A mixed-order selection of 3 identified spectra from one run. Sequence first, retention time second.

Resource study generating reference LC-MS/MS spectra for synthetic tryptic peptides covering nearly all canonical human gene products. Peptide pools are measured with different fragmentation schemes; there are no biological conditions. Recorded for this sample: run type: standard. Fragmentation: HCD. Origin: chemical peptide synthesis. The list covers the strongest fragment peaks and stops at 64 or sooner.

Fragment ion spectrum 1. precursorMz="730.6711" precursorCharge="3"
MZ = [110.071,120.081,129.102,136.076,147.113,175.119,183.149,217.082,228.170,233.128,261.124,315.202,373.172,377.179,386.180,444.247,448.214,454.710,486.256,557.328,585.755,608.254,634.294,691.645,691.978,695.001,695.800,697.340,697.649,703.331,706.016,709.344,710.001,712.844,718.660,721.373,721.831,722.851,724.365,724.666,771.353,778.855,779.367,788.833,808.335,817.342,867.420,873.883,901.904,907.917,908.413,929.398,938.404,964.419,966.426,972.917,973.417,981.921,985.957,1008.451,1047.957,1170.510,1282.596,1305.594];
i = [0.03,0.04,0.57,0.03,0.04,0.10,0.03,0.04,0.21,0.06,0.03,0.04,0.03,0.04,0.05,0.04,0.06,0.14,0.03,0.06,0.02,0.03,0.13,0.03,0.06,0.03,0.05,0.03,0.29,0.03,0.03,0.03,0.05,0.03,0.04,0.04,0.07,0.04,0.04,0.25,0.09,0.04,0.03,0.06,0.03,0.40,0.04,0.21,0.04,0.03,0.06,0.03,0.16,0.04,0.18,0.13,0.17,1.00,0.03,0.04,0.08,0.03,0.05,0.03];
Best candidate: VKSEIGDAGYFDHHWASDR, probability 99%
Peak identities: 981.921 is y17++ | 817.342 is y14++ | 697.649 is y18+++ | 724.666 is precursor-H2O+++ | 228.170 is b2+ | 873.883 is y15++ | 973.417 is y17-NH3++ | 938.404 is y16++ | 454.710 is y7++ | 634.294 is y5+ | 972.917 is y17-H2O++ | 175.119 is y1+ | 771.353 is y6+ | 448.214 is y4+ | 788.833 is y13++ | 908.413 is y7+ | 557.328 is b5+ | 695.800 is y11++ | 1282.596 is b12+ | 386.180 is y6++ | 120.081 is F immonium | 444.247 is b4+ | 778.855 is b14++ | 377.179 is y3+ | 217.082 is int SE | 1008.451 is b18++ | 315.202 is b3+ | 808.335 is y14-H2O++ | 136.076 is Y immonium | 929.398 is y16-H2O++ | 1170.510 is y9+ | 110.071 is H immonium | 585.755 is y9++
RT: 30.6 min

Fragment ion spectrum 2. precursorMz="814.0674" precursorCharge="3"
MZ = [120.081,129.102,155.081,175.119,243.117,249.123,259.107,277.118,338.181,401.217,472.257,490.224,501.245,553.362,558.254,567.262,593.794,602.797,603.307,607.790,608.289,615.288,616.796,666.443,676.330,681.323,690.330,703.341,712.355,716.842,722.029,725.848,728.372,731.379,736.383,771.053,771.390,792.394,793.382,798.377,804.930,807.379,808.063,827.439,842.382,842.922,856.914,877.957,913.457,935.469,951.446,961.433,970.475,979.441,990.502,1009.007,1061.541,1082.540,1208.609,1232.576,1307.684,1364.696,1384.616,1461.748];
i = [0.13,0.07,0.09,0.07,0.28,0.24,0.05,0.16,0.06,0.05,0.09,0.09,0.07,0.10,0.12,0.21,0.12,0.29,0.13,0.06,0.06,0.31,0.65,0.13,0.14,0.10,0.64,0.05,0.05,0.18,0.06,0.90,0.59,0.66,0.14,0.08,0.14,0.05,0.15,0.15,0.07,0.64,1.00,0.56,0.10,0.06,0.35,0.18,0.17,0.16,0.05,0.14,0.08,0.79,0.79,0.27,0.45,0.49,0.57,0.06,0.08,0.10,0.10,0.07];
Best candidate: EFFFDRHPGVFAYVLNYYR, probability 99%
Peak identities: 808.063 is precursor-H2O+++ | 725.848 is b12++ | 979.441 is b7+ | 990.502 is y7+ | 731.379 is y12++ | 616.796 is b10++ | 690.330 is b11++ | 807.379 is b13++ | 728.372 is y5+ | 1208.609 is y9+ | 827.439 is y6+ | 1082.540 is y17++ | 1061.541 is y8+ | 856.914 is b14++ | 615.288 is y4+ | 1009.007 is y16++ | 249.123 is a2+ | 567.262 is b9++ | 716.842 is b12-H2O++ | 877.957 is y14++ | 913.457 is b15++ | 277.118 is b2+ | 935.469 is y15++ | 798.377 is b13-H2O++ | 961.433 is b7-H2O+ | 771.390 is y18+++ 13C | 120.081 is F immonium | 558.254 is b9-H2O++ | 681.323 is b11-H2O++ | 1364.696 is y11+ | 842.382 is b6+ | 472.257 is int PGVFA | 490.224 is b7++ | 155.081 is int PG | 1307.684 is y10+ | 771.053 is y18+++ | 970.475 is b16++ | 175.119 is y1+ | 1461.748 is y12+ | 501.245 is y3+ | 722.029 is y17+++ | 608.289 is b10-H2O++ 13C | 1232.576 is b10+ | 338.181 is y2+ | 607.790 is b10-H2O++ | 259.107 is b2-H2O+ | 951.446 is a7+ | 401.217 is int PGVF
RT: 54.1 min

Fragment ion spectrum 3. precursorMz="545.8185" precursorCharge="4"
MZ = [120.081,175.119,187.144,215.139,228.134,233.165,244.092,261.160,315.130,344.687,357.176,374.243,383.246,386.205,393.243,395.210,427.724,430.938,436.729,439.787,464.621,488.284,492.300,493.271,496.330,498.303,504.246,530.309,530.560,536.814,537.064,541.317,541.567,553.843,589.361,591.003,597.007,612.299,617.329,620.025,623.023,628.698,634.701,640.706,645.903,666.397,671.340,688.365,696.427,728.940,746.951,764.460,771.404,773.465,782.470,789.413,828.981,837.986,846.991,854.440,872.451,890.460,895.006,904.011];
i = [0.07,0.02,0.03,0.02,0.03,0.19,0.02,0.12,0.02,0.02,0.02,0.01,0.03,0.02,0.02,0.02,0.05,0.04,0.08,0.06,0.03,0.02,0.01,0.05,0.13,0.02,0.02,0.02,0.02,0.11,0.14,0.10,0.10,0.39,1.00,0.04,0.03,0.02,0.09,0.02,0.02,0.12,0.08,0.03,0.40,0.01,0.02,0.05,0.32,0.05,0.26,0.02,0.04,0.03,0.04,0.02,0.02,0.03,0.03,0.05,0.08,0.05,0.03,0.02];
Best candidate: FLINEATTLADLLALRLHR, probability 99%
Peak identities: 589.361 is y10++ | 645.903 is y11++ | 553.843 is y9++ | 696.427 is y12++ | 746.951 is y13++ | 233.165 is a2+ | 496.330 is y8++ | 261.160 is b2+ | 541.317 is precursor-H2O++++ | 541.567 is precursor-NH3++++ | 617.329 is b5+ | 872.451 is b8-H2O+ | 120.081 is F immonium | 439.787 is y7++ | 688.365 is b6+ | 890.460 is b8+ | 430.938 is y11+++ | 771.404 is b7-H2O+ | 782.470 is y14++ | 464.621 is y12+++ | 846.991 is y15++ | 228.134 is int IN | 895.006 is y16-H2O++ | 383.246 is y6++ | 187.144 is int TL-CO | 773.465 is y14-H2O++ | 640.706 is y17+++ | 837.986 is y15-H2O++ | 357.176 is int INE | 175.119 is y1+ | 244.092 is int NE | 215.139 is int TL | 393.243 is y10+++ | 498.303 is y13+++ | 904.011 is y16++ | 315.130 is int NEA | 671.340 is b6-NH3+ | 789.413 is b7+ | 488.284 is b4+ | 374.243 is b3+
RT: 59.6 min